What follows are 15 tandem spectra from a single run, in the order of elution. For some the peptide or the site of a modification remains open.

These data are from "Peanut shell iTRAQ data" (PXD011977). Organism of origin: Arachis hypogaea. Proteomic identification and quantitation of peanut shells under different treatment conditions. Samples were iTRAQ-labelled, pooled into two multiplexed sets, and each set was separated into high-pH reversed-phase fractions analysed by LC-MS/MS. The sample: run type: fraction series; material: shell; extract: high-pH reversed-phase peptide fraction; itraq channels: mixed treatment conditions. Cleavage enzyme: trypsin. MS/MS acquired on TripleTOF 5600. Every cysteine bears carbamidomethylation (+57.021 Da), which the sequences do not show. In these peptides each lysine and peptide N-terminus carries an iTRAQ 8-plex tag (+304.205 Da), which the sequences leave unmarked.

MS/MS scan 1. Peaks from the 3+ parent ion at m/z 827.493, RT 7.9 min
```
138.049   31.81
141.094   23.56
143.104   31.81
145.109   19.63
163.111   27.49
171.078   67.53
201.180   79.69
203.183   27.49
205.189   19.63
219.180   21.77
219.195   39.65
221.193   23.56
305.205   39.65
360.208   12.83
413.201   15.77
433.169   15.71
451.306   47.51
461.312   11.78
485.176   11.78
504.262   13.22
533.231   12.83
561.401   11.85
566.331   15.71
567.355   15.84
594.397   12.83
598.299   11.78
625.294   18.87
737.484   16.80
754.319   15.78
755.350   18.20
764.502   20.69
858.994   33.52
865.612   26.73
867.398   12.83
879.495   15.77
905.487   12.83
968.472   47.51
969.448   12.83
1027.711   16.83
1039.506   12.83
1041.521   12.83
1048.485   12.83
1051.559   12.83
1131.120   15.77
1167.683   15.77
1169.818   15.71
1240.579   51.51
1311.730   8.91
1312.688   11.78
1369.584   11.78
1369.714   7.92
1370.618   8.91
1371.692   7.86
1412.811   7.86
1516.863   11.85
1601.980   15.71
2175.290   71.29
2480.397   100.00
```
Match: KKPYGDDVVDK
Probability correct: 90%
Other contenders: none
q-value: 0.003
Annotated peaks: 858.994 b7++, 879.495 y5, 1169.818 b2, 1601.980 b6, 1051.559 y7

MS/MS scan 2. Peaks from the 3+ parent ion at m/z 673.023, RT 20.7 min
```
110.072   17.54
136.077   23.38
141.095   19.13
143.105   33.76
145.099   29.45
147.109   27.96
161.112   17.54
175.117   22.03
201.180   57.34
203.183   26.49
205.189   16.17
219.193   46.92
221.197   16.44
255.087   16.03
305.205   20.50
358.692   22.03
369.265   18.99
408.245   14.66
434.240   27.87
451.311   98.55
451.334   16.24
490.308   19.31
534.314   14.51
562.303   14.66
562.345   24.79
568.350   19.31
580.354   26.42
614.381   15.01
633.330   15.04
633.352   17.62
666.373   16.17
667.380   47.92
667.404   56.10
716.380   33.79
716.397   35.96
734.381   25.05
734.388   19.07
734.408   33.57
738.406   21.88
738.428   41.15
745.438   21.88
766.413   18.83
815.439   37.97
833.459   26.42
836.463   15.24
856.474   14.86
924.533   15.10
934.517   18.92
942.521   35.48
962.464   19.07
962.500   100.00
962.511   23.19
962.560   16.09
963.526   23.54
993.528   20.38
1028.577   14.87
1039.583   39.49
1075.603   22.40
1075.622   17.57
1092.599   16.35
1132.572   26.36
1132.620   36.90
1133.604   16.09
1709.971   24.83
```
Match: EQATVEIGFASEK
Probability correct: 99%
Other contenders: none
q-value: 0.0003
Annotated peaks: 451.311 y1, 667.404 y3, 738.428 y4, 1132.620 b8, 942.521 y6, 716.380 b4-H2O, 734.408 b4, 434.240 y5-H2O++, 580.354 y2, 833.459 b5, 562.345 y2-H2O, 962.511 b6, 1075.603 b7, 934.517 a6, 633.352 b3, 562.303 b2, 534.314 a2

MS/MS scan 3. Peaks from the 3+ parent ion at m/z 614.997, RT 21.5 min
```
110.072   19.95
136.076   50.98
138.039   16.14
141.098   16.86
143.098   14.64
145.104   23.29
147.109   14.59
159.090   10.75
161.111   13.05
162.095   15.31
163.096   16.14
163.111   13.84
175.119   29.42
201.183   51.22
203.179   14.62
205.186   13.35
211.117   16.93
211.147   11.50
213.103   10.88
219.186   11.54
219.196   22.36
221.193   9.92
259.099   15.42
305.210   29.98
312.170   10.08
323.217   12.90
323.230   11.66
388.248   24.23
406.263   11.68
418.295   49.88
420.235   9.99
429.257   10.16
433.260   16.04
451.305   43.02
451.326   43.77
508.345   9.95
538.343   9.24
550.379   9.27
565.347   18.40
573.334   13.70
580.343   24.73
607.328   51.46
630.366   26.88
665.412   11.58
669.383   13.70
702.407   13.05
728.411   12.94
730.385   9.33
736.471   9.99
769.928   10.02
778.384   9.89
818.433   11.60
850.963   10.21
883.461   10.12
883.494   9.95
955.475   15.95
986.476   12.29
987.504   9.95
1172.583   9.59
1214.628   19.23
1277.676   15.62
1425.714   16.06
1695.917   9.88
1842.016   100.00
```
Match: LPDARPLINVCDR
Probability correct: 90%
Other contenders: none
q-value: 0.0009
Annotated peaks: 607.328 y10++, 418.295 b1, 305.210 whole tag, 175.119 y1, 630.366 b3, 1425.714 y12, 429.257 b5++

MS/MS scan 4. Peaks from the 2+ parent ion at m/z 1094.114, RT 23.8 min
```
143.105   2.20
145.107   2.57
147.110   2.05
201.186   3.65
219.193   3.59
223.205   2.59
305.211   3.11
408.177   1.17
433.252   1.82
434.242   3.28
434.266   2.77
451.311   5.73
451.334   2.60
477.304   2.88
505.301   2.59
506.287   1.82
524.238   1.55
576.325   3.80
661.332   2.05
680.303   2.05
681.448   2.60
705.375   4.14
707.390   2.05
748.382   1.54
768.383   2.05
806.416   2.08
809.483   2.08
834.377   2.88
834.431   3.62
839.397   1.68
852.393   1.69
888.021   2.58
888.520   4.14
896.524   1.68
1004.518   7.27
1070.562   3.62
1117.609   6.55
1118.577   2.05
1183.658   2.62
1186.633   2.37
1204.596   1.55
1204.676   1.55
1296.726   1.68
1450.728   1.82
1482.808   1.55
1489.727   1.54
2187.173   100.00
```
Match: EAAEEGLISSSQMVK
Probability correct: 99%
Other contenders: none
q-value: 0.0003
Annotated peaks: 2187.173 precursor, 1004.518 b7, 1117.609 b8, 451.311 y1, 705.375 b4, 576.325 b3, 834.431 b5, 1070.562 y7, 305.211 whole tag, 477.304 a2, 1183.658 y8, 505.301 b2, 1186.633 b9-H2O, 806.416 a5, 809.483 y4, 1296.726 y9, 896.524 y5, 1482.808 y11, 1489.727 b12-NH3

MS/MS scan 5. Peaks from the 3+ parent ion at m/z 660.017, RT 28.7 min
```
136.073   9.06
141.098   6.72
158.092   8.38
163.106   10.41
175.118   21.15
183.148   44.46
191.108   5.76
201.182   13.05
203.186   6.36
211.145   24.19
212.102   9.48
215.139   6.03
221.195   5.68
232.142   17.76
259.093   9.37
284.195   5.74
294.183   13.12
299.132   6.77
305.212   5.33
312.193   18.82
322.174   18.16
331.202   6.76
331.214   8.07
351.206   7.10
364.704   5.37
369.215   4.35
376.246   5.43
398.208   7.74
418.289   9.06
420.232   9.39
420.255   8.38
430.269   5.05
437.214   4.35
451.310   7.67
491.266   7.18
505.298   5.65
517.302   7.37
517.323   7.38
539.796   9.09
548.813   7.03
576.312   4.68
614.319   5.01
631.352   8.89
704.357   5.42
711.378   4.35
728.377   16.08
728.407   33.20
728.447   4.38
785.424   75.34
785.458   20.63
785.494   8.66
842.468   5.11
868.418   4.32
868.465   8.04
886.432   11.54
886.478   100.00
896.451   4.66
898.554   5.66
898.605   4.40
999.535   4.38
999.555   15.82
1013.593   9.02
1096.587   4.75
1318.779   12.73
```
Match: AEISGASAQALASGLATR
Probability correct: 60%
Other contenders: none of these (40%)
Annotated peaks: 728.407 y16-H2O++, 175.118 y1, 158.092 y1-NH3, 517.302 y5, 505.298 b2, 376.246 b1, 305.212 whole tag, 842.468 y9-NH3

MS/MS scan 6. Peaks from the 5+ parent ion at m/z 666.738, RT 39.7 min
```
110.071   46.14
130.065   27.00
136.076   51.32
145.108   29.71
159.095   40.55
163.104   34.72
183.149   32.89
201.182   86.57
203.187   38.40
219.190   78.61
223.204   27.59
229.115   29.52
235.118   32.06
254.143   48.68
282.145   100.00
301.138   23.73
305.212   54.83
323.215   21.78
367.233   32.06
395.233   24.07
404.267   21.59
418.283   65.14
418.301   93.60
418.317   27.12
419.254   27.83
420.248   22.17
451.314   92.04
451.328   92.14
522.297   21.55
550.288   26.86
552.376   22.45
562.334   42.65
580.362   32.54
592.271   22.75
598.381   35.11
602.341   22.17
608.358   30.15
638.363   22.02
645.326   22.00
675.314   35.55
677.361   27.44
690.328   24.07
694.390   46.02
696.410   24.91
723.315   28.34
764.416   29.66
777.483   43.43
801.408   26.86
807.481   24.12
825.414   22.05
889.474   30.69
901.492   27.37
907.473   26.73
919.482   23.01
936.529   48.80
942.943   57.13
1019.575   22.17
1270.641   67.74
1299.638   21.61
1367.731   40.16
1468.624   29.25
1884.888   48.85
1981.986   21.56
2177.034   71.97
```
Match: IPCAETWHHYIGDPITVVELNEK
Probability correct: 90%
Other contenders: none
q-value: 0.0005
Protein match: DUF985 domain-containing protein (Ahy_A01g001727, A0A445EP73)
Location: 68-90
Annotated peaks: 418.301 b1, 451.314 y1, 942.943 b13++, 305.212 whole tag, 136.076 Y immonium, 1884.888 b13, 936.529 y5, 110.071 H immonium, 694.390 y3, 159.095 W immonium, 580.362 y2, 677.361 y3-NH3, 807.481 y4, 395.233 y4-H2O++, 919.482 y5-NH3, 1299.638 b8, 1981.986 b14

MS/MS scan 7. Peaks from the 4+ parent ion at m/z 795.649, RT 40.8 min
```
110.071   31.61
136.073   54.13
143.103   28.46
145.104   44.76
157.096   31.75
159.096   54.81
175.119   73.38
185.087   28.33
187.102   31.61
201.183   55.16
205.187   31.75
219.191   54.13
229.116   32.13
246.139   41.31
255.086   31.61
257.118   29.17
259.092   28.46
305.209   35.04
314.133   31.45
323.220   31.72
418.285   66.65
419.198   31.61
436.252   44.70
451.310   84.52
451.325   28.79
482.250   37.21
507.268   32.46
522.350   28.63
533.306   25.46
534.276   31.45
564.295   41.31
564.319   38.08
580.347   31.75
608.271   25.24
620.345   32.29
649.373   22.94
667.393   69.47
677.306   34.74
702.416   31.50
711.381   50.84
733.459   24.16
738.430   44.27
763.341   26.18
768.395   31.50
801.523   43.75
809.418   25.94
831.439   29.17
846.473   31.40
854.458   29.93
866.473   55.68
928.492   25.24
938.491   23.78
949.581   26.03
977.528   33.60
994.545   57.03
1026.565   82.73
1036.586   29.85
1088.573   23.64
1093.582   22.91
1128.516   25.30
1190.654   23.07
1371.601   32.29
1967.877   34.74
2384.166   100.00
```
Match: MAGFGSTDGSSSVAAQAASVVQQASEK
Probability correct: 90%
Other contenders: none
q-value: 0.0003
Annotated peaks: 1026.565 y18++, 667.393 y3, 994.545 y6, 866.473 y5, 711.381 b4, 436.252 b1, 738.430 y4, 564.319 b3, 977.528 y6-NH3, 1371.601 b12-H2O, 768.395 b5, 846.473 y14++, 451.325 y1, 1128.516 b9, 649.373 y3-H2O

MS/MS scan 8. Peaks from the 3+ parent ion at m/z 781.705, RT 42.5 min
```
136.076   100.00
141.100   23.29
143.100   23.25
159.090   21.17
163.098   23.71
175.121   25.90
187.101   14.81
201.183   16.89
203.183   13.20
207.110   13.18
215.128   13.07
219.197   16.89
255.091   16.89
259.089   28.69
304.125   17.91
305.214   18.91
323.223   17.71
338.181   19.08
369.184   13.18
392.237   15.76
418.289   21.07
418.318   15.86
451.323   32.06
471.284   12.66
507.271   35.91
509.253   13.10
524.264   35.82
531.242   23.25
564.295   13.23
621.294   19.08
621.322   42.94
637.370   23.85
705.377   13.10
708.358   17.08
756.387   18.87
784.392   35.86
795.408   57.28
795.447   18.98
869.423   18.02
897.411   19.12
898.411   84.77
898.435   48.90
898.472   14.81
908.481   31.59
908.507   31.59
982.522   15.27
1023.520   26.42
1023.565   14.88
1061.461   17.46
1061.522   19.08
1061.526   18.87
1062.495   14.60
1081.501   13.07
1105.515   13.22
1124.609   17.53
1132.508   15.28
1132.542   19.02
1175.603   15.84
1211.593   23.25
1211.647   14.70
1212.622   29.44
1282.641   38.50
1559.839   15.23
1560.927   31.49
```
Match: SDGGYNYASTDLSALWYR
Probability correct: 99%
Other contenders: none
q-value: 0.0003
Protein match: arginine--tRNA ligase (Ahy_B07g087421, A0A444YC37)
Location: 373-390
Annotated peaks: 136.076 Y immonium, 898.411 b6, 795.408 y6, 621.322 b4, 1282.641 y11, 507.271 b2, 784.392 b5, 524.264 y3, 908.507 y7, 1023.520 y8, 175.121 y1, 1211.593 y10, 159.090 W immonium, 338.181 y2, 305.214 whole tag, 756.387 a5, 1132.508 b8, 564.295 b3

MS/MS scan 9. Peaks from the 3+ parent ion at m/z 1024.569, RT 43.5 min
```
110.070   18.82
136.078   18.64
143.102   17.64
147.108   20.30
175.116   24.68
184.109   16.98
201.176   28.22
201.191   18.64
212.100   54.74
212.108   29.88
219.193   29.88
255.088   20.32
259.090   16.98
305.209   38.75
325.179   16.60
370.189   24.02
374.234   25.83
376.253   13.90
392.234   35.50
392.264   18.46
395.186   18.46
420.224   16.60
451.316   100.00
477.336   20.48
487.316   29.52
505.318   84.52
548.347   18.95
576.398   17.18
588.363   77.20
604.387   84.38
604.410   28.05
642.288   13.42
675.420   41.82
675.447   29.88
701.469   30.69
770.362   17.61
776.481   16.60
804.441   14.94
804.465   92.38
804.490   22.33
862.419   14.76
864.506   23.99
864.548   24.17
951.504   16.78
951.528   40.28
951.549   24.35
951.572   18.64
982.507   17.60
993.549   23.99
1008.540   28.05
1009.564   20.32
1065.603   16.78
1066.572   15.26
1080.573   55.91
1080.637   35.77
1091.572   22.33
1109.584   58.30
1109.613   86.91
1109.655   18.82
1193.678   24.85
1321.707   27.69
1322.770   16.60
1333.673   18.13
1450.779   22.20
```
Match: SIVAEFGTPNISTEQLSEYIHK
Probability correct: 90%
Other contenders: none
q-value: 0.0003
Annotated peaks: 451.316 y1, 804.465 b5, 1109.613 b8, 604.387 b3, 305.209 whole tag, 701.469 y3, 675.447 b4, 487.316 b2-H2O, 1193.678 y7, 951.549 b6, 993.549 y5, 1450.779 y9, 477.336 a2, 110.070 H immonium, 136.078 Y immonium, 576.398 a3, 776.481 a5

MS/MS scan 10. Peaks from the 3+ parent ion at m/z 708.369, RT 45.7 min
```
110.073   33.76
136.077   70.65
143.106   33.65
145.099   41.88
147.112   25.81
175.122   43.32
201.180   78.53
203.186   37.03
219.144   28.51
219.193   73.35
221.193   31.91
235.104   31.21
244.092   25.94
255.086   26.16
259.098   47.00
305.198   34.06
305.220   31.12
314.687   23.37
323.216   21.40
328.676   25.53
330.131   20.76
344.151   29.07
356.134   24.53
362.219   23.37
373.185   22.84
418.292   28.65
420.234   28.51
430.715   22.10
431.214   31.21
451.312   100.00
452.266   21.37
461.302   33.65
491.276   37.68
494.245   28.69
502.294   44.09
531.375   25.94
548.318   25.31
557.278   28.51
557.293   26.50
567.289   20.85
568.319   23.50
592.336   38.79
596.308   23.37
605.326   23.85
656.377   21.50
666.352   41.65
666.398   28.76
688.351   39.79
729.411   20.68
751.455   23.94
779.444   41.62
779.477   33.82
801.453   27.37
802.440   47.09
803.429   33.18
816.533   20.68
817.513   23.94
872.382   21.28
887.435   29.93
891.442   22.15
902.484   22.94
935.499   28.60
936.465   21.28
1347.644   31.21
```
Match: HDVFVYGSLLADEVVR
Probability correct: 99%
Other contenders: none
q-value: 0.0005
Annotated peaks: 136.077 Y immonium, 802.440 b12-H2O++, 502.294 y4, 175.122 y1, 688.351 y6, 110.073 H immonium, 803.429 b4, 801.453 y7, 557.293 b2, 605.326 b8++, 596.308 b8-H2O++, 656.377 b3

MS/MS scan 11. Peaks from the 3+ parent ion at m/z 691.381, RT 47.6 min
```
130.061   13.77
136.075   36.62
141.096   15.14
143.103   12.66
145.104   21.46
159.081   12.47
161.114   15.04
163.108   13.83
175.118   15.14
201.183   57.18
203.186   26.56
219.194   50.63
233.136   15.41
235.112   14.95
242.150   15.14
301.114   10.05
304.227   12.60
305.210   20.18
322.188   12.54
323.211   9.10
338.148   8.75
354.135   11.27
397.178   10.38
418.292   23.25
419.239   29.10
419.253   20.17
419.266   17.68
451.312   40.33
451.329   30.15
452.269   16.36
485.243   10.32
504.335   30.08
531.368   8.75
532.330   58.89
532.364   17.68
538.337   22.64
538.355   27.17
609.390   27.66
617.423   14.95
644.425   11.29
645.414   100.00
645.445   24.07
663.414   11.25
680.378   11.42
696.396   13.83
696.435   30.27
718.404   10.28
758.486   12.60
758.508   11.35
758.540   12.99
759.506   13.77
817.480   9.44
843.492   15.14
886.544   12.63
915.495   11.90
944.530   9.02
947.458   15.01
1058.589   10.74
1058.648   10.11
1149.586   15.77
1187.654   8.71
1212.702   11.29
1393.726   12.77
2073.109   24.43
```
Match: LNLDIPQNNTFLLPR
Probability correct: 50%
Other contenders: none of these (50%)
Annotated peaks: 645.414 b3, 532.330 b2, 504.335 a2, 418.292 b1, 305.210 whole tag, 175.118 y1, 617.423 a3, 1212.702 b8, 323.211 y5++

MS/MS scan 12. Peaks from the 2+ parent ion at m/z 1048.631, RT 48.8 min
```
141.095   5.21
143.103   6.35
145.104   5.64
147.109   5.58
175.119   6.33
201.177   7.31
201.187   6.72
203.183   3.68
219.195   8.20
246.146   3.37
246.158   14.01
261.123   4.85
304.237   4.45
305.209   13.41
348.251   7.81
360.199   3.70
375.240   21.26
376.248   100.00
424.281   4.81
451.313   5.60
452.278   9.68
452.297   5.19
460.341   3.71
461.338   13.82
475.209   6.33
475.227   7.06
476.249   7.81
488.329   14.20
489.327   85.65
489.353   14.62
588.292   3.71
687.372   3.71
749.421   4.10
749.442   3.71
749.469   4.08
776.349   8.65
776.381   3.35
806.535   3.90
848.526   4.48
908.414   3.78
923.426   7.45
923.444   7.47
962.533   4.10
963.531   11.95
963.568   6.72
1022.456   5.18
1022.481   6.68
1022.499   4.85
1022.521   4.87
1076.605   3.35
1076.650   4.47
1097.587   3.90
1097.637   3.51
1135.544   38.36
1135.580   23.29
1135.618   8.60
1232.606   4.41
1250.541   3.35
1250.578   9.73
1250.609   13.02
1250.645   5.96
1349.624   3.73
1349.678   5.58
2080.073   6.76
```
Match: FPNISAGAIDLLEK
Probability correct: 55%
Other contenders: none of these (45%)
Annotated peaks: 452.278 b1, 451.313 y1, 424.281 a1, 806.535 y4
Further peaks fit a co-eluting peptide: ALPYVDIVFGNETEAR [z=2] - 175.119 y1, 246.158 y2, 476.249 y4, 776.349 y7, 923.426 y8, 1135.580 y10, 1250.609 y11, 1349.678 y12

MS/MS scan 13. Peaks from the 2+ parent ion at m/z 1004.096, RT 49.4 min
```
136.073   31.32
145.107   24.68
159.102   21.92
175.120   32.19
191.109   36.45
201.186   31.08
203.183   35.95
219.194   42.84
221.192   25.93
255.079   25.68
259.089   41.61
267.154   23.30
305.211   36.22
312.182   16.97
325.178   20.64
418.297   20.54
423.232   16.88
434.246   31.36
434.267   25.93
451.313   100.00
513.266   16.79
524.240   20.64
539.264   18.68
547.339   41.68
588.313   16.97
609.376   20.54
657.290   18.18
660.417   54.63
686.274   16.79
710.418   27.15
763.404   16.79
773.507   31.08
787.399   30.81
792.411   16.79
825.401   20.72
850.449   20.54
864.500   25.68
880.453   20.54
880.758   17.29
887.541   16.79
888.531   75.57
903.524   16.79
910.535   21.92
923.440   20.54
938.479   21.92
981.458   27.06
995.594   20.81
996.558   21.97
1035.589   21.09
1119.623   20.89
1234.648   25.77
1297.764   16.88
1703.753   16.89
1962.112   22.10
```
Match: ELLLDFYVTSAK
Probability correct: 99%
Other contenders: none
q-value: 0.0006
Protein match: Protein argonaute (Ahy_A04g021608, A0A445DKV8)
Location: 722-733
Annotated peaks: 451.313 y1, 888.531 b5, 660.417 b3, 547.339 b2, 305.211 whole tag, 434.246 b1, 136.073 Y immonium, 773.507 b4, 710.418 y4, 1234.648 y8, 1035.589 b6, 1119.623 y7, 609.376 y3

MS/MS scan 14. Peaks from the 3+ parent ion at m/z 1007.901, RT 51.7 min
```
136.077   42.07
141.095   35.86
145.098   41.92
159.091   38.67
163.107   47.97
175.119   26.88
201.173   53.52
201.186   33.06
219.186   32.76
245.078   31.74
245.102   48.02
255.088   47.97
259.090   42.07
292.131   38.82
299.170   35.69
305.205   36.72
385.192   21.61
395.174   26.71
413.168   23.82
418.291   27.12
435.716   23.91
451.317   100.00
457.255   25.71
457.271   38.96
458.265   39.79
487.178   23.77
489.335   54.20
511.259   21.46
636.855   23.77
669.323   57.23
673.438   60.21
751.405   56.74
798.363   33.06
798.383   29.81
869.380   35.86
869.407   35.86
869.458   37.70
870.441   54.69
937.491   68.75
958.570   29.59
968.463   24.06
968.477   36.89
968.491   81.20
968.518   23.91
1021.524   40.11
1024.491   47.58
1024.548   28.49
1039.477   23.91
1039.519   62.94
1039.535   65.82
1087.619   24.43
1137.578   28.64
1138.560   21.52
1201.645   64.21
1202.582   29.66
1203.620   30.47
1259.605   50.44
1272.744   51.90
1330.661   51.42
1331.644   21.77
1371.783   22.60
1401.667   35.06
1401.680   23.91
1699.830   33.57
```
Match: LALALGDENAVPM[Oxidation]PIAAAANEAFK
Probability correct: 90%
Other contenders: none
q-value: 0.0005
Annotated peaks: 451.317 y1, 1201.645 b9, 673.438 b4, 489.335 b2, 958.570 b7, 418.291 b1, 1087.619 b8, 1371.783 b11

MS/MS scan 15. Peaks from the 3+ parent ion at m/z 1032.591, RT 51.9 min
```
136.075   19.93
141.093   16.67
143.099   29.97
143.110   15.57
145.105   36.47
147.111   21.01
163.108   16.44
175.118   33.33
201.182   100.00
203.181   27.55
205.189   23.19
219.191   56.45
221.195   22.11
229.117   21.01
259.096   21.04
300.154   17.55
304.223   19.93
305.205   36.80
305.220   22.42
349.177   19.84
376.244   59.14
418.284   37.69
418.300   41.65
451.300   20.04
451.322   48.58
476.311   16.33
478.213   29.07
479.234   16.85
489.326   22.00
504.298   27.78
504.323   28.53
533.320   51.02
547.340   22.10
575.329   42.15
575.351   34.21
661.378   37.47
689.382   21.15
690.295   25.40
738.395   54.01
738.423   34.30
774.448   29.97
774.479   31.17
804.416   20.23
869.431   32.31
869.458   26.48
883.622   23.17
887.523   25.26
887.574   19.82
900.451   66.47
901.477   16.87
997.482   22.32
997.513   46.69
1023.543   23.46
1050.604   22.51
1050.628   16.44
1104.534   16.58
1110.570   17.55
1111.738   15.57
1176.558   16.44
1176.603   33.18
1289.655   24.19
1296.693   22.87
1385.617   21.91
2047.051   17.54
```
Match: AQAYMQLADLDLAEFDIKK
Probability correct: 99%
Other contenders: none
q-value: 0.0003
Protein match: peptidylprolyl isomerase (Ahy_A04g019835, A0A445DGU8)
Location: 487-505
Annotated peaks: 376.244 b1, 738.395 b4, 451.322 y1, 997.513 b6, 575.351 b3, 869.458 b5, 883.622 y2, 1296.693 y17++, 547.340 a3, 136.075 Y immonium, 300.154 internal LAD, 1110.570 b7, 476.311 a2, 1111.738 y4